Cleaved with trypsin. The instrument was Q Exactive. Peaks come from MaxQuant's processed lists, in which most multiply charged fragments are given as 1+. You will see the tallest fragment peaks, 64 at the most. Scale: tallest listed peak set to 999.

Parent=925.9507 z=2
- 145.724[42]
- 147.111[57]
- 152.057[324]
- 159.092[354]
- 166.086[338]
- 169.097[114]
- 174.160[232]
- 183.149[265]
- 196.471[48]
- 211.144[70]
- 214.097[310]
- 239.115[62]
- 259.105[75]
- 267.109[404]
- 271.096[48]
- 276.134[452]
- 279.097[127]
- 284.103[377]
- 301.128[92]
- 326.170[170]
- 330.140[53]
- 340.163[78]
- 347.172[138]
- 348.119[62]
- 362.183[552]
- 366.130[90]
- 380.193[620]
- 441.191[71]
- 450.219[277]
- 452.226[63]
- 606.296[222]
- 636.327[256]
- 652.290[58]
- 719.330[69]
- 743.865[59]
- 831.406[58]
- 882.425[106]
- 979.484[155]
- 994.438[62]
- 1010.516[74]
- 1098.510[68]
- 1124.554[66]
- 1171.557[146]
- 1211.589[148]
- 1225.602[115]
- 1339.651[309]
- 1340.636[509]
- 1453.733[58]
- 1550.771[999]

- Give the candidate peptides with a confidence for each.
  - WNPLDTNQFVSVSTDK (confidence 0.99)

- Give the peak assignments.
  147.111 y1, 159.092 imm(W), 284.103 b2-NH3, 301.128 b2, 326.170 int PLD, 450.219 y4, 636.327 y6, 1010.516 y9, 1098.510 b9-H2O, 1124.554 y10, 1225.602 y11, 1340.636 y12, 1453.733 y13, 1550.771 y14

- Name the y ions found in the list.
  y1, y4, y6, y9, y10, y11, y12, y13 and y14.

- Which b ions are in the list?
  b2.

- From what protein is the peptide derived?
  Ribosome biogenesis protein WDR12 homolog (wdr-12, P91343), residues 375 to 390.